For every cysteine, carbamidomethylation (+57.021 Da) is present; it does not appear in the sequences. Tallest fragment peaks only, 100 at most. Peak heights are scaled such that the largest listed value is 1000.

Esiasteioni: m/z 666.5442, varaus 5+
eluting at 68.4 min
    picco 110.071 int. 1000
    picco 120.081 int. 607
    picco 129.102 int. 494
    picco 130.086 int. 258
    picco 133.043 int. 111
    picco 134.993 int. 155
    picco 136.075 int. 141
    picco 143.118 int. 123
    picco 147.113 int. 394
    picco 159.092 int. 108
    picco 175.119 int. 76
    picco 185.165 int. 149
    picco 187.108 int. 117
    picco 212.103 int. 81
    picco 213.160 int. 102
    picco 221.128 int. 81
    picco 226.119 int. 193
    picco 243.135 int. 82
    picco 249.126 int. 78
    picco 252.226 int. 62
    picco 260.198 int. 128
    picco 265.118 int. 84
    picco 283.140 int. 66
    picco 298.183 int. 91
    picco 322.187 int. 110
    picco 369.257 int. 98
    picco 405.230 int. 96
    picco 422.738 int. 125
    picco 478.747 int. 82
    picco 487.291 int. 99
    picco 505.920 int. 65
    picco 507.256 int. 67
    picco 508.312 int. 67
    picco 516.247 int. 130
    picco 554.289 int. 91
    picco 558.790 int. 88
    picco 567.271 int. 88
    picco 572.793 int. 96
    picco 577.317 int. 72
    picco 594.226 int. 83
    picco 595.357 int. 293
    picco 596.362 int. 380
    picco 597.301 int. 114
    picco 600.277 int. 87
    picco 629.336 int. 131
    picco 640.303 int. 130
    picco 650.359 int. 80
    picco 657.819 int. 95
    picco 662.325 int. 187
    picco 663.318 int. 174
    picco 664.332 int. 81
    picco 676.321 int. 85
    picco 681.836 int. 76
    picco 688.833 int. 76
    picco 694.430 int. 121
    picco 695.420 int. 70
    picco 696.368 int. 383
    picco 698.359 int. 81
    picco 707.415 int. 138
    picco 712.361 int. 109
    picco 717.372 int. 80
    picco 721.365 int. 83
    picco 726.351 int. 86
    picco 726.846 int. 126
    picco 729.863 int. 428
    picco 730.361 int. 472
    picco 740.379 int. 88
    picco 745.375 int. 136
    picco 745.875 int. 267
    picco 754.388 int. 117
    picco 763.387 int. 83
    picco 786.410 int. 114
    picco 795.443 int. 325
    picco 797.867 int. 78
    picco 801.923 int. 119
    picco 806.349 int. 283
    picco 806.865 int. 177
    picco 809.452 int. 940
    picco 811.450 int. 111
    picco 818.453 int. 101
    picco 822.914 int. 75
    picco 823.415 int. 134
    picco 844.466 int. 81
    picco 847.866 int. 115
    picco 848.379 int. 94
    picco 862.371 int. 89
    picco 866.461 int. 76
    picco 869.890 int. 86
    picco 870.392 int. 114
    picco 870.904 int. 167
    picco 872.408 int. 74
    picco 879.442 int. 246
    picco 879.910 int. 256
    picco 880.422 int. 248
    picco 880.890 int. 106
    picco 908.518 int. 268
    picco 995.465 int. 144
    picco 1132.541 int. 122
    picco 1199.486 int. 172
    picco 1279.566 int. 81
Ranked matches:
  LPDERGPLEHLYSLHIPNCDKHGLYNLK (0.90)
PTMs: only the fixed ones | Chemical formula: C149H230N42O43S | Intensity explained: 30% | Bond coverage: 9 of 27 | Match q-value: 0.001 | Protein match: Insulin-like growth factor-binding protein 2 (IGFBP2, P18065) | Protein positions: 243-270 | Stretches of unproven order: L1-H10, Y12-S13, L14-H15, P17-K21, G23-N26
Marked peaks:
147.113,y1
260.198,y2
707.415,y6
844.466,y7
422.738,y7^2+
729.863,y12^2+
786.410,y13^2+
572.793,b10^2+
629.336,b11^2+
754.388,b13^2+
129.102,y1-H2O
130.086,y1-NH3
745.375,b13-H2O^2+
745.875,b13-NH3^2+
801.923,b14-H2O^2+
110.071,H immonium
133.043,C(cam) immonium
136.075,Y immonium
730.361,y12^2+ isotope

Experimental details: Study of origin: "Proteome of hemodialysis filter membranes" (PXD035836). Species of origin: Homo sapiens. Conditions of this sample: material: hemodialysis membrane eluate; clinical group: end stage renal disease; treatment: hemodialysis; extract: chaotropic buffer elution; time: day 5; method: Orbitrap Exploris 480 with FAIMS. The proteins underwent trypsin digestion. Fragmentation technique: HCD.